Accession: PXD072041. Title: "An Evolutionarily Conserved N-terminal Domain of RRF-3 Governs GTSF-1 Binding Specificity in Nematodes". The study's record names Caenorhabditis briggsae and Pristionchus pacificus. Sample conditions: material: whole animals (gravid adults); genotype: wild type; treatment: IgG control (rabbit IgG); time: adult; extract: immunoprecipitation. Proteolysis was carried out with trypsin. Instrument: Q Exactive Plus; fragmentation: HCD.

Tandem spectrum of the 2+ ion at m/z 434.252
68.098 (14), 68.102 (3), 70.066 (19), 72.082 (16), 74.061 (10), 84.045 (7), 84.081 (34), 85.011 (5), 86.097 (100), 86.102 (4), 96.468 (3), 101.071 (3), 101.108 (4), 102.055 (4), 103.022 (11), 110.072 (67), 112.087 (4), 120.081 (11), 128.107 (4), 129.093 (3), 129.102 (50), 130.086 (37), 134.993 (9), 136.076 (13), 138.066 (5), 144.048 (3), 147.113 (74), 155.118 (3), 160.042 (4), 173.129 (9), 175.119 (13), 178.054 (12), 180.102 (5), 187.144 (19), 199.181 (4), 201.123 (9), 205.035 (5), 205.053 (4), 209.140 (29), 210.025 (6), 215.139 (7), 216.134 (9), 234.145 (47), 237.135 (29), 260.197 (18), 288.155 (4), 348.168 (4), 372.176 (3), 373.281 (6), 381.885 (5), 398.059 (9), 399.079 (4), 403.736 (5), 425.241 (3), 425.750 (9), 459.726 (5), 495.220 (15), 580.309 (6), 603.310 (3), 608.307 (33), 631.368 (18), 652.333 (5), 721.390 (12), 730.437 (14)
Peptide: HVEELLK 99%
Molecular formula: C39H66N10O12; Theoretical neutral mass: 866.4862 Da; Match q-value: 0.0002; Taxon: Pristionchus pacificus
Peak labels: 147.113 = y1 | 260.197 = y2 | 373.281 = y3 | 631.368 = y5 | 730.437 = y6 | 237.135 = b2 | 495.220 = b4 | 608.307 = b5 | 721.390 = b6 | 129.102 = y1-H2O | 130.086 = y1-NH3 | 348.168 = b3-H2O | 209.140 = a2 | 580.309 = a5 | 372.176 = EEL internal | 72.082 = V immonium | 84.045 = E-H2O immonium | 84.081 = K-NH3 immonium | 86.097 = L/I immonium | 101.108 = K immonium | 102.055 = E immonium | 110.072 = H immonium